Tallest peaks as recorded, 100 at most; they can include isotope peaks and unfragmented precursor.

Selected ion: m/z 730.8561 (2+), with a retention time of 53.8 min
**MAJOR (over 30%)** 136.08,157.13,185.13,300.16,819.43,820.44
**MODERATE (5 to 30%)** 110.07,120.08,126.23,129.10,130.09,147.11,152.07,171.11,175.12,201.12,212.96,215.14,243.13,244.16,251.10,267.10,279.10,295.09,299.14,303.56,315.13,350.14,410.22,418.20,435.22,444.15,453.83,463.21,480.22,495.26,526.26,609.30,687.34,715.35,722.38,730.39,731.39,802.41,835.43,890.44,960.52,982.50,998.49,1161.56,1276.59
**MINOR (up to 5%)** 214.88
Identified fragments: 147.11 y1 +K | 495.26 y4 +SNF | 609.30 y5 +N | 722.38 y6 +I | 835.43 y7 +P[Oxidation] | 998.49 y8 +Y | 1161.56 y9 +Y | 1276.59 y10 +D | 185.13 b2 +LA | 300.16 b3 +D | 463.21 b4 +Y | 129.10 y1-H2O | 130.09 y1-NH3 | 157.13 a2 | 251.10 int. DY-CO | 279.10 int. DY | 350.14 int. ADY | 120.08 F immonium | 136.08 Y immonium
Rank 1: LADYYP[Oxidation]INSNFK
Probability: 0.30
Other contenders: none of these (confidence 0.70)
Neutral mass: 1459.698 Da

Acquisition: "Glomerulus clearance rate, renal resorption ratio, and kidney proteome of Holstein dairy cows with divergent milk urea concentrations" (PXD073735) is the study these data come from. Source species: Bos taurus. Recorded for this sample: strain: German Holstein; material: kidney cortex and medulla; medium: total mixed ration, 15% crude protein. The enzyme used for digestion was trypsin. Instrument for these spectra: Q Exactive HF.